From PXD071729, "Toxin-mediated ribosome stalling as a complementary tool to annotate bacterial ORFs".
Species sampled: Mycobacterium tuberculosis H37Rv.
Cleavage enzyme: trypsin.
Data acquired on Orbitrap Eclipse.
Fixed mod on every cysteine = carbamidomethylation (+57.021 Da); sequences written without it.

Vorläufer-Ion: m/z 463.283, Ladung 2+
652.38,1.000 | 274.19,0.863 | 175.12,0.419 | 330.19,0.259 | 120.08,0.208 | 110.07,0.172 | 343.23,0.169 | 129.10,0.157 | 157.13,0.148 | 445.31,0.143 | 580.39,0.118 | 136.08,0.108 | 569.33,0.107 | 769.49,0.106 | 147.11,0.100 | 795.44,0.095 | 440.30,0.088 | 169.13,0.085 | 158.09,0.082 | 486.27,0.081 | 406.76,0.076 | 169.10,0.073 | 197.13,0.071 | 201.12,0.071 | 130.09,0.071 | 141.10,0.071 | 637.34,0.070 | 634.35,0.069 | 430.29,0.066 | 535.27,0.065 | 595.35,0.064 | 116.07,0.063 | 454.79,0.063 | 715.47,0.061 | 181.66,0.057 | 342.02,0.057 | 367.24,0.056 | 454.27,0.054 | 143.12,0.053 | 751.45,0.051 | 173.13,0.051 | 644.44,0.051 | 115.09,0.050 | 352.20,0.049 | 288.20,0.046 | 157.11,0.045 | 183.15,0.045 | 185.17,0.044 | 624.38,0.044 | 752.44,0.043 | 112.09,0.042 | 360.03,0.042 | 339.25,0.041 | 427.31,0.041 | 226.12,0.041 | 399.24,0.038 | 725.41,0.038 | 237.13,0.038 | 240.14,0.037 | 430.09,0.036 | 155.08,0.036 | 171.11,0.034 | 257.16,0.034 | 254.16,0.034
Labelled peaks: 175.12 (y1); 274.19 (y2); 486.27 (y4); 171.11 (b2); 440.30 (b4); 652.38 (b6); 751.45 (b7); 157.11 (y1-H2O); 158.09 (y1-NH3); 257.16 (y2-NH3); 795.44 (y7-NH3); 143.12 (a2); 624.38 (a6); 454.27 (parent-H2O²⁺); 254.16 (internal-RP); 367.24 (internal-LRP); 112.09 (Imm-R-NH3)
Candidate peptides:
  LGLRPDVR - medium
Neutral mass: 924.551 Da